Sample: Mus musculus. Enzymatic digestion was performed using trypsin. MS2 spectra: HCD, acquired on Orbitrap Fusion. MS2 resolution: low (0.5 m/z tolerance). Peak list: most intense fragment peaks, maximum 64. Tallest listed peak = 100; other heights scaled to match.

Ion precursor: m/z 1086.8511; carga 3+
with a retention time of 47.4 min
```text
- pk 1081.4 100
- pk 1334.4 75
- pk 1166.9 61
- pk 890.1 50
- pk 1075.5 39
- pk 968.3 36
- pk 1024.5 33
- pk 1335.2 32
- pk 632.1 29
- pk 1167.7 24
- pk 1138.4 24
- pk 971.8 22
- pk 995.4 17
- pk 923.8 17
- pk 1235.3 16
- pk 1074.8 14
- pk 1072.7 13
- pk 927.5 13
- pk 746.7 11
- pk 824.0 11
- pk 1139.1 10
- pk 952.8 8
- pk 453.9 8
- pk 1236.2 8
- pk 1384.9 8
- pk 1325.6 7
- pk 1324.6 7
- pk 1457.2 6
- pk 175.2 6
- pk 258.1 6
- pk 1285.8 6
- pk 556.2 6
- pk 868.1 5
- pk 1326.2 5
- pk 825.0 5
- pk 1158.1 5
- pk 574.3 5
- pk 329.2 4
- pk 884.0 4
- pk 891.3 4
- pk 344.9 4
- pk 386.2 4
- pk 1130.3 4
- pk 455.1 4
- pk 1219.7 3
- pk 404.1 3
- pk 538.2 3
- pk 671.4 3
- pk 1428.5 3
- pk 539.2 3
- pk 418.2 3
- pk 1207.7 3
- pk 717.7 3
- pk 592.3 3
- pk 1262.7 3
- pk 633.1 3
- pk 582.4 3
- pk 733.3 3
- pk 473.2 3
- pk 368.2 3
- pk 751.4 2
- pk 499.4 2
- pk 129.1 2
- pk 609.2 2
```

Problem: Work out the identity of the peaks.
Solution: 175.2: y1 | 453.9: y8²⁺ | 582.4: y10²⁺ | 1262.7: y11 | 632.1: y11²⁺ | 746.7: y14²⁺ | 868.1: y17²⁺ | 968.3: y19²⁺ | 1138.4: y22²⁺ | 1166.9: y23²⁺ | 1235.3: y24²⁺ | 824.0: y24³⁺ | 1285.8: y25²⁺ | 1334.4: y26²⁺ | 890.1: y26³⁺ | 1384.9: y27²⁺ | 923.8: y27³⁺ | 1428.5: y28²⁺ | 952.8: y28³⁺ | 971.8: y29³⁺ | 995.4: y30³⁺ | 1024.5: y31³⁺ | 404.1: b5 | 592.3: b7 | 927.5: b10 | 1324.6: b14 | 258.1: b3-H2O | 329.2: b4-H2O | 386.2: b5-H2O | 473.2: b6-H2O | 574.3: b7-H2O

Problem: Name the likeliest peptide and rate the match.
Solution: STSAGSTPTHGPQDSLSGVGGDVQEAFAQGTRR
Confidence: confident

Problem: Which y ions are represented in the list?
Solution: y1, y8, y10, y11, y14, y17, y19, y22, y23, y24, y25, y26, y27, y28, y29, y30 and y31.

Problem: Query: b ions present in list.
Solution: b5, b7, b10 and b14.